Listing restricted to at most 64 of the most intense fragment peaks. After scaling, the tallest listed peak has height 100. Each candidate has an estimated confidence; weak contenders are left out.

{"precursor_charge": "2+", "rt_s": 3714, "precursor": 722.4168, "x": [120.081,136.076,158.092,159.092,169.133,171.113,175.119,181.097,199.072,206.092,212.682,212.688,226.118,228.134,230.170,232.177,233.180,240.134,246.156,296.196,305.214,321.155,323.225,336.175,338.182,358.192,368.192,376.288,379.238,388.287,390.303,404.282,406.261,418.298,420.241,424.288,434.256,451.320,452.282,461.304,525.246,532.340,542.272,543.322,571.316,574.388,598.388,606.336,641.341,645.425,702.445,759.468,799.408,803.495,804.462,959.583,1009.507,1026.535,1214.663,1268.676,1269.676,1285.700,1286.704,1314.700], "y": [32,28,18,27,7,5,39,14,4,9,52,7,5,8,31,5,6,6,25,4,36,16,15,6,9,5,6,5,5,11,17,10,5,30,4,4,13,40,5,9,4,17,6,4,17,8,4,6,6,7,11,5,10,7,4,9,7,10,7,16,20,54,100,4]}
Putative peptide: (tmtpro)-LNLGTVGFYR (secure, 99%)
Chemical formula: C61[13C]7H107N15[15N]2O17; Monoisotopic mass: 1442.8206 Da; Precursor error: -1.1 ppm; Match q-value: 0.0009; Residues whose order the peaks leave open: none
Annotation: [(120.081, "Imm-F"), (136.076, "Imm-Y"), (158.092, "y_1-NH3"), (175.119, "y_1"), (305.214, "whole tag"), (321.155, "y_2-NH3"), (338.182, "y_2"), (390.303, "a_1"), (418.298, "b_1"), (525.246, "y_4-NH3"), (532.340, "b_2"), (542.272, "y_4"), (641.341, "y_5"), (645.425, "b_3"), (702.445, "b_4"), (799.408, "y_7"), (803.495, "b_5"), (959.583, "b_7"), (1009.507, "y_9-NH3"), (1026.535, "y_9")]

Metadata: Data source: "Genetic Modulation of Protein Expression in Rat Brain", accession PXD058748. Species of origin: Rattus norvegicus. Conditions of this sample: material: whole brain. The proteins underwent trypsin digestion. MS instrument: Orbitrap Fusion | fragmentation: HCD.